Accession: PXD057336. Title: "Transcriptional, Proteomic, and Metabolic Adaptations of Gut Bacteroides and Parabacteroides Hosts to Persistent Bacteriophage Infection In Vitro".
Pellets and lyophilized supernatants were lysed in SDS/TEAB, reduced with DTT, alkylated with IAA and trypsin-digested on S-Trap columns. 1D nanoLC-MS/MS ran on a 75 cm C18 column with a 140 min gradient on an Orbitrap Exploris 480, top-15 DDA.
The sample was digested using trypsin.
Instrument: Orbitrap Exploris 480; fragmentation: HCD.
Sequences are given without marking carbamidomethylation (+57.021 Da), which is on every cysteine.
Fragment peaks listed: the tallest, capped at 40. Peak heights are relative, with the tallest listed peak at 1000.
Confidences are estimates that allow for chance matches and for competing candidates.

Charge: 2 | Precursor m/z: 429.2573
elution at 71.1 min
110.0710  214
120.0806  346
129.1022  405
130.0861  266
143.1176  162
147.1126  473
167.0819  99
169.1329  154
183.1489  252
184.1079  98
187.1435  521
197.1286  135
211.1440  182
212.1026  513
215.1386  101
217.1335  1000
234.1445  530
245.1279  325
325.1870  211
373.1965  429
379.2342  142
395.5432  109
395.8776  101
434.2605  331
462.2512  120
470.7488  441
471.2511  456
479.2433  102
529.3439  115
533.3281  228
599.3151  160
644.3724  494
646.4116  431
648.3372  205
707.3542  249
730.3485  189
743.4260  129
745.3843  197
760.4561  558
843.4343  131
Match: PNLVSTVK (very high)
Elemental formula: C38H68N10O12
Error: -2.1 ppm
Explained intensity: 32%
Cleavages seen: 5 of 7
Precursor neutral mass: 856.500 Da
Order not shown by the fragments: S5-V7
Identified fragments: 129.1022: y1-H2O, 130.0861: y1-NH3, 147.1126: y1, 184.1079: a2, 212.1026: b2, 325.1870: b3, 434.2605: y4, 533.3281: y5, 646.4116: y6, 743.4260: y7-NH3, 760.4561: y7